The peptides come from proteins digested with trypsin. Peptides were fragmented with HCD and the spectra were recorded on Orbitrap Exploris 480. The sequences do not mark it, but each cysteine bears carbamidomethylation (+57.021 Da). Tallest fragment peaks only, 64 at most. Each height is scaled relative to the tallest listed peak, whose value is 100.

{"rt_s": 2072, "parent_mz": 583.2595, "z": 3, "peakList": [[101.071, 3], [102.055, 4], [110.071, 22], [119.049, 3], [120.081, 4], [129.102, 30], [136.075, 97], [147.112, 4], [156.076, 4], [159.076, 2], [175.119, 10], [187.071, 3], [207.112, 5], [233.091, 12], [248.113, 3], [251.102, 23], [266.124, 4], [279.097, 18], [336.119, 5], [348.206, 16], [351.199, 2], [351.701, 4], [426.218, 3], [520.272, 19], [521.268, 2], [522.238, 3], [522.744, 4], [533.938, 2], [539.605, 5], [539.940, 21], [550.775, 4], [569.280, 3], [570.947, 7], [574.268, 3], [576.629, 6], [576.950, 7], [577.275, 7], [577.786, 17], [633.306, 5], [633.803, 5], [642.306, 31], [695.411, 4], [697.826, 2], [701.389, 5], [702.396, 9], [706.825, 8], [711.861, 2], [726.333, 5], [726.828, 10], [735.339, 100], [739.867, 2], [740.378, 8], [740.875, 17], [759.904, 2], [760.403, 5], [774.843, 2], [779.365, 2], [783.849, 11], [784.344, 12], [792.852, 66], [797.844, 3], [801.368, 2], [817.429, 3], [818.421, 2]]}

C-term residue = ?
Arginine (R)

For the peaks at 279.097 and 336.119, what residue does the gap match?
Difference 57.022, in line with glycine (G) (residue mass 57.021).

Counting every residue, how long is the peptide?
Residues: 14.

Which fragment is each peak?
175.119 is y1+ +R, 426.218 is y3+ +HN, 695.411 is y5+ +LR, 348.206 is y5++, 520.272 is y8++ +TQD, 577.786 is y9++ +D, 642.306 is y10++ +E, 706.825 is y11++ +E, 735.339 is y12++ +G, 792.852 is y13++ +D, 279.097 is b2+ +YD, 336.119 is b3+ +G, 633.306 is y10-H2O++, 697.826 is y11-H2O++, 726.333 is y12-H2O++, 726.828 is y12-NH3++, 783.849 is y13-H2O++, 784.344 is y13-NH3++, 251.102 is a2+, 159.076 is internal-GE-CO, 187.071 is internal-GE, 101.071 is Imm-Q, 102.055 is Imm-E, 110.071 is Imm-H, 136.075 is Imm-Y, 633.803 is y10-H2O++ isotope

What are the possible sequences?
YDGEEDTQDLRHNR
Conf.: very high, 99%

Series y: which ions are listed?
y1, y3, y5, y8, y9, y10, y11, y12 and y13.

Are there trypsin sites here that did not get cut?
It contains 1, located after R11.

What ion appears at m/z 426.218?
m/z 426.218 corresponds to y3+, i.e. the last 3 residues (HNR), charge 1+.